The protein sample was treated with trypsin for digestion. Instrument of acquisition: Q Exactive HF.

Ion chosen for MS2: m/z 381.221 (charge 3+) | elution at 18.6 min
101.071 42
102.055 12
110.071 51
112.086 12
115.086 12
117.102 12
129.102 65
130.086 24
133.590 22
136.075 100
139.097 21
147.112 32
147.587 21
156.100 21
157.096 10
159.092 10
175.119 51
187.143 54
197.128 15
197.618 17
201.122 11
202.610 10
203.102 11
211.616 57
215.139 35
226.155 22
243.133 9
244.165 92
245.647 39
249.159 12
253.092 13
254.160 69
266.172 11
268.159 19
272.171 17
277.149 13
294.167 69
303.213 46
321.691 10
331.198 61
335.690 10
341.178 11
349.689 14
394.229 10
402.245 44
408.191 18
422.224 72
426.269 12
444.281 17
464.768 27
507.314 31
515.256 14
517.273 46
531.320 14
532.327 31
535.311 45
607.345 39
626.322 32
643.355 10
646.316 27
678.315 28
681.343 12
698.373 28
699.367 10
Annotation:
- y1+ +K, 147.112
- y2+ +P, 244.165
- y3+ +S, 331.198
- y4+ +L, 444.281
- y5+ +Y, 607.345
- b2+ +RH, 294.167
- b2++, 147.587
- b3+ +Q, 422.224
- b3++, 211.616
- b4+ +I, 535.311
- b4++, 268.159
- b5+ +Y, 698.373
- b5++, 349.689
- y1-H2O+, 129.102
- y1-NH3+, 130.086
- y2-H2O+, 226.155
- y3-H2O++, 157.096
- y4-H2O+, 426.269
- b3-H2O++, 202.610
- b3-NH3++, 203.102
- b5-NH3+, 681.343
- b5-NH3++, 341.178
- a2+, 266.172
- a3+, 394.229
- a4+, 507.314
- internal LS, 201.122
- imm(Q), 101.071
- imm(H), 110.071
- imm(R-NH3), 112.086
- imm(Y), 136.075
First choice: RHQIYLSPK
Estimated confidence: confident
Molecular formula: C52H84N16O13
Calculated monoisotopic mass: 1140.6404 Da
Matched intensity: 55%
Backbone bonds with an ion: 7 of 8
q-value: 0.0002
Residues whose order the peaks leave open: R1-H2